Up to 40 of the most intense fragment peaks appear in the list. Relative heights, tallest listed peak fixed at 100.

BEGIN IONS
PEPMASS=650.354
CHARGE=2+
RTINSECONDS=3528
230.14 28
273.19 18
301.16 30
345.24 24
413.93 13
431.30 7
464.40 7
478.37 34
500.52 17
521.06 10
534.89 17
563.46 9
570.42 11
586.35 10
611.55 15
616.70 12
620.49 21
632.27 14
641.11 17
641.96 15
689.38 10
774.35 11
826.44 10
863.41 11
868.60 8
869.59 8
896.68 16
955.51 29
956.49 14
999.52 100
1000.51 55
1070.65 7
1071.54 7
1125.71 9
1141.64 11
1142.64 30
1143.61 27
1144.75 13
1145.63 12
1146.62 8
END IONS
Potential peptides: {"[+229.1629]-APQYHEIGR": "confident"}
PTMs: a TMT 6/10/11-plex tag on the N-terminus
Calculated monoisotopic mass: 1298.6934 Da
Matched intensity: 55%
Cleavages seen: 7 of 8
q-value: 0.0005
Residues whose order the peaks leave open: P2-Q3
Fragment matches: 273.19 = a1, 301.16 = b1, 345.24 = y3, 413.93 = b5^2, 478.37 = b6^2, 500.52 = y8^2, 534.89 = b7^2, 563.46 = b8^2, 689.38 = b4, 774.35 = y6, 826.44 = b5, 955.51 = b6, 956.49 = b6+i, 999.52 = y8, 1000.51 = y8+i, 1125.71 = b8

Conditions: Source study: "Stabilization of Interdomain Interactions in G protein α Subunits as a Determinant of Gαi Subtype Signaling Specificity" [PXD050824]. Species of origin: Homo sapiens. Digestion was done with trypsin. Mass spectrometer: Orbitrap Fusion. Fragmentation method: CID. Low-resolution MS/MS; allow 0.5 m/z on fragment masses.